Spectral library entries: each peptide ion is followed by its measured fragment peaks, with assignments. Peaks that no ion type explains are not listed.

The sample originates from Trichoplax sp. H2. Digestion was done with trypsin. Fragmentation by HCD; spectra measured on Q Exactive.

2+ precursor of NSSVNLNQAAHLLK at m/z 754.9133
- 110.0715  0.244 = imm(H)
- 129.1024  0.657 = y1-H2O
- 130.0863  0.415 = y1-NH3
- 147.1129  0.468 = y1
- 174.0876  0.265 = a2
- 184.0724  0.078 = b2-H2O
- 185.0556  0.120 = b2-NH3
- 202.0824  1.000 = b2
- 260.1972  0.350 = y2
- 271.1033  0.856 = b3-H2O
- 370.1682  0.427 = b4-H2O
- 373.2780  0.140 = y3
- 388.1830  0.071 = b4
- 502.2227  0.086 = b5
- 510.3390  0.241 = y4
- 581.3724  0.121 = y5
- 602.3361  0.085 = y11-NH3^2
- 652.4150  0.138 = y6
- 654.3693  0.126 = y12^2
- 780.4664  0.097 = y7
- 894.5218  0.591 = y8
- 1007.5852  0.352 = y9
- 1104.6218  0.078 = y10-NH3
- 1121.6429  0.602 = y10
- 1220.6924  0.121 = y11
Match confidence: 99%

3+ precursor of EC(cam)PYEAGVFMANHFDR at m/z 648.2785
- 136.0756  0.566 = imm(Y)
- 175.1191  0.609 = y1
- 228.1336  0.135 = int. AGV
- 258.1078  0.046 = int. EAG
- 262.0851  0.178 = a2
- 272.0692  0.406 = b2-H2O
- 287.6395  0.049 = y4^2
- 290.0797  0.621 = b2
- 290.1455  0.085 = y2
- 357.1771  0.051 = int. EAGV
- 364.1503  0.047 = int. YEA
- 369.1243  0.041 = b3-H2O
- 375.2034  0.046 = int. AGVF
- 390.1652  0.684 = int. PYE
- 437.2144  0.162 = y3
- 445.6995  0.164 = y7^2
- 461.2015  0.248 = int. PYEA
- 518.2242  0.167 = int. PYEAG
- 519.2338  0.297 = y8^2
- 551.9213  0.259 = y14^3
- 574.2733  0.215 = y4
- 597.2780  0.222 = y10^2
- 617.2931  0.145 = int. PYEAGV
- 632.7969  0.295 = y11^2
- 688.3151  0.421 = y5
- 697.3192  0.135 = y12^2
- 697.8209  0.141 = y12^2 isotope
- 759.3540  0.420 = y6
- 778.8496  0.162 = y13^2
- 827.3798  0.292 = y14^2
- 890.3900  0.544 = y7
- 1020.4313  0.039 = y8-NH3
- 1037.4585  1.000 = y8
- 1136.5231  0.140 = y9
- 1193.5514  0.311 = y10
- 1264.5869  0.240 = y11
Match confidence: 99%

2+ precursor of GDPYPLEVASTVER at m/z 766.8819
- 136.0755  0.176 = imm(Y)
- 171.0760  0.027 = int. ST-H2O
- 173.1283  0.058 = int. TV-CO
- 175.1184  0.137 = y1
- 183.1127  0.038 = int. TV-H2O
- 183.1493  0.186 = int. PL-CO
- 189.0858  0.033 = int. ST
- 201.1231  0.121 = int. TV
- 211.1437  0.164 = int. PL
- 229.1175  0.107 = int. EV
- 233.1280  0.468 = int. PY-CO
- 261.1225  0.160 = int. PY
- 270.1076  0.345 = b3
- 340.1858  0.126 = int. PLE
- 405.1753  0.101 = a4
- 433.1708  0.062 = b4
- 550.8004  0.373 = y10^2
- 591.3051  0.039 = y5
- 632.3279  0.149 = y11^2
- 662.3428  0.172 = y6
- 761.4089  0.256 = y7
- 890.4482  0.149 = y8
- 1003.5335  0.048 = y9
- 1100.5933  1.000 = y10
Match confidence: 99%

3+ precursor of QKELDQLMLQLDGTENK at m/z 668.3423
- 101.0714  0.553 = a1
- 102.0555  0.112 = imm(E)
- 104.0533  0.891 = imm(M)
- 120.0808  0.331 = b2-H2O^2
- 129.1023  0.790 = y1-H2O
- 130.0862  0.299 = y1-NH3
- 147.1127  0.349 = y1
- 185.0917  0.094 = b3-NH3^2
- 201.1234  0.119 = int. LD-CO
- 214.1549  0.082 = int. QL-CO
- 215.1390  0.268 = int. EL-CO
- 217.1366  0.428 = int. LM-CO
- 225.1225  0.148 = int. EL-H2O
- 229.1181  0.078 = int. LD
- 231.0963  0.069 = int. TE
- 239.1511  0.065 = b2-H2O
- 240.1349  0.294 = b2-NH3
- 242.1493  1.000 = int. QL
- 243.1326  0.149 = int. EL
- 244.0917  0.071 = int. DQ
- 245.1304  0.236 = int. LM
- 261.1552  0.383 = y2
- 357.1757  0.110 = int. LDQ
- 372.1880  0.076 = y3-H2O
- 390.1969  0.070 = y3
- 482.2600  0.135 = b4-NH3
- 548.2670  0.492 = y5
- 663.2941  0.585 = y6
- 742.3734  0.127 = b6
- 758.3572  0.080 = y7-H2O
- 776.3801  0.646 = y7
- 837.4500  0.100 = b7-H2O
- 838.4351  0.112 = b7-NH3
- 855.4614  0.092 = b7
- 886.4153  0.158 = y8-H2O
- 887.4074  0.471 = y8-NH3
- 904.4282  0.320 = y8
- 968.4736  0.107 = b8-H2O
- 986.4878  0.147 = b8
- 1017.5141  0.283 = y9
Match confidence: 99%